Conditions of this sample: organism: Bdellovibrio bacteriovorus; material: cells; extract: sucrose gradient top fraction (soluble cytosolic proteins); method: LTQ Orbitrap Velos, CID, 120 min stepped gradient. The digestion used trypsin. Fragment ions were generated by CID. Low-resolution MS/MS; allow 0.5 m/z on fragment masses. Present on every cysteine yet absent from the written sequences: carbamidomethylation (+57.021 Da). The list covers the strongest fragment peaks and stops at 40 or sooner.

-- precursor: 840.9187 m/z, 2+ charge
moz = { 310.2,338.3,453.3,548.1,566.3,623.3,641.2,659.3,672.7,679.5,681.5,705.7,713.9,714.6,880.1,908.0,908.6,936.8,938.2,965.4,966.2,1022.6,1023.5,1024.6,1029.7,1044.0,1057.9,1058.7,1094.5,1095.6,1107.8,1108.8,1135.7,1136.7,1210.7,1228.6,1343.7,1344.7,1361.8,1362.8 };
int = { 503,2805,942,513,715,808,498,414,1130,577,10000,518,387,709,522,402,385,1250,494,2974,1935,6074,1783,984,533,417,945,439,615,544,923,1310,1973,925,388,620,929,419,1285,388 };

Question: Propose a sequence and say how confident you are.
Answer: MSTPEIGQGTLIDYR, 0.99

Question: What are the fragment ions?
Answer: y12 2+ at 681.5; y9 at 1022.6; y8 at 965.4; y2 at 338.3; y10 at 1135.7; y8 isotope at 966.2; y9 isotope at 1023.5; y12 at 1361.8; y3 at 453.3; b13 at 1343.7; y10 isotope at 1136.7; y4 at 566.3; b12 at 1228.6; y5 at 679.5; b6-H2O at 641.2; b6 at 659.3; b12-H2O at 1210.7; y12 isotope at 1362.8

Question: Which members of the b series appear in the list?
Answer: b6, b12 and b13.